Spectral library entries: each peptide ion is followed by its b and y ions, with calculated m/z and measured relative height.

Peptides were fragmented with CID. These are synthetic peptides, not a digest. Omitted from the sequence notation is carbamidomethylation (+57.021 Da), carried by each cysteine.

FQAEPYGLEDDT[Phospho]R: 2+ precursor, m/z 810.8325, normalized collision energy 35
276.134(17)(b2) 347.171(11)(b3) 356.133(3)(y2) 414.660(1)(y6^2) 471.160(3)(y3) 476.214(27)(b4) 524.703(3)(y8^2) 573.267(7)(b5) 586.187(8)(y4) 673.269(2)(y11^2)
715.229(5)(y5) 736.330(12)(b6) 737.298(5)(y12^2) 793.352(37)(b7) 828.313(1)(y6) 885.335(10)(y7) 906.436(6)(b8) 1035.478(5)(b9) 1048.398(9)(y8) 1145.451(100)(y9)
1150.505(3)(b10) 1265.532(4)(b11) 1274.494(6)(y10) 1345.531(22)(y11) 1446.546(1)(b12)

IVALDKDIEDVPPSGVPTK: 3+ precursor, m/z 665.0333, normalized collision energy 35
213.160(1)(b2) 284.197(1)(b3) 343.198(4)(y7^2) 345.213(6)(y3) 391.724(100)(y8^2) 397.281(2)(b4) 441.258(2)(y9^2) 444.282(1)(y4) 498.772(2)(y10^2) 499.282(2)(b9^2)
501.303(3)(y5) 512.308(2)(b5) 556.795(15)(b10^2) 563.293(2)(y11^2) 588.335(9)(y6) 606.330(65)(b11^2) 619.835(2)(y12^2) 640.403(2)(b6) 654.856(11)(b12^2) 685.388(15)(y7)
741.396(1)(y14^2) 746.898(3)(b14^2) 775.409(2)(b15^2) 782.441(60)(y8) 798.909(3)(y15^2) 824.943(15)(b16^2) 855.451(3)(y16^2) 868.514(2)(b8) 873.470(2)(b17^2) 881.509(3)(y9)
890.970(23)(y17^2) 923.993(2)(b18^2) 996.536(3)(y10) 997.556(2)(b9) 1112.583(10)(b10) 1211.652(35)(b11)

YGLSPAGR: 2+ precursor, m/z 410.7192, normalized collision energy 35
200.619(9)(y4^2) 221.092(37)(b2) 232.140(2)(y2) 300.677(7)(y6^2) 303.178(2)(y3) 334.176(39)(b3) 400.230(97)(y4) 421.208(24)(b4) 487.262(100)(y5) 600.346(39)(y6)
657.368(21)(y7)

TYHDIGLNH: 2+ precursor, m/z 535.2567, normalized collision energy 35
156.077(5)(y1) 265.118(3)(b2) 270.120(4)(y2) 344.158(1)(b6^2) 383.204(2)(y3) 402.177(10)(b3) 403.201(100)(y7^2) 440.225(12)(y4) 457.722(2)(b8^2) 484.733(10)(y8^2)
517.204(31)(b4) 553.309(11)(y5) 630.288(10)(b5) 668.336(20)(y6) 687.310(4)(b6) 800.394(5)(b7) 805.395(18)(y7) 914.437(12)(b8)

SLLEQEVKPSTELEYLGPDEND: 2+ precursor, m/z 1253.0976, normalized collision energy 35
443.250(2)(b4) 492.157(1)(y4) 571.309(5)(b5) 589.210(29)(y5) 646.231(96)(y6) 671.348(2)(b12^2) 700.351(10)(b6) 759.316(40)(y7) 792.412(1)(b14^2) 799.420(26)(b7)
853.891(1)(y15^2) 873.943(1)(b15^2) 922.379(46)(y8) 927.515(7)(b8) 1031.976(2)(y18^2) 1051.422(10)(y9) 1096.498(3)(y19^2) 1111.599(4)(b10) 1129.557(3)(b20^2) 1153.040(2)(y20^2)
1164.505(8)(y10) 1186.579(3)(b21^2) 1212.647(5)(b11) 1293.548(2)(y11) 1341.690(11)(b12) 1394.596(2)(y12) 1454.774(15)(b13) 1481.628(2)(y13) 1578.681(69)(y14) 1583.816(46)(b14)
1706.776(23)(y15) 1746.880(35)(b15) 1805.844(5)(y16) 1859.964(100)(b16) 1916.985(23)(b17) 1934.887(4)(y17)

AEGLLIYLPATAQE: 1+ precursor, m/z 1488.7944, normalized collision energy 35
597.361(2)(b6) 616.294(100)(y6) 729.378(40)(y7) 760.424(24)(b7) 873.508(41)(b8) 892.441(21)(y8) 970.561(3)(b9) 1005.525(7)(y9) 1041.598(10)(b10) 1118.609(4)(y10)
1142.646(17)(b11) 1213.683(23)(b12) 1288.715(7)(y12) 1341.741(24)(b13)

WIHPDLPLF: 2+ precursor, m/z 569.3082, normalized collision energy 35
166.086(15)(y1) 279.170(6)(y2) 300.171(1)(b2) 376.223(53)(y3) 430.227(52)(b7^2) 437.230(10)(b3) 486.769(100)(b8^2) 489.307(4)(y4) 534.282(4)(b4) 649.309(2)(b5)
701.387(10)(y6) 762.393(56)(b6) 838.446(4)(y7) 859.446(9)(b7) 951.530(2)(y8) 972.530(79)(b8)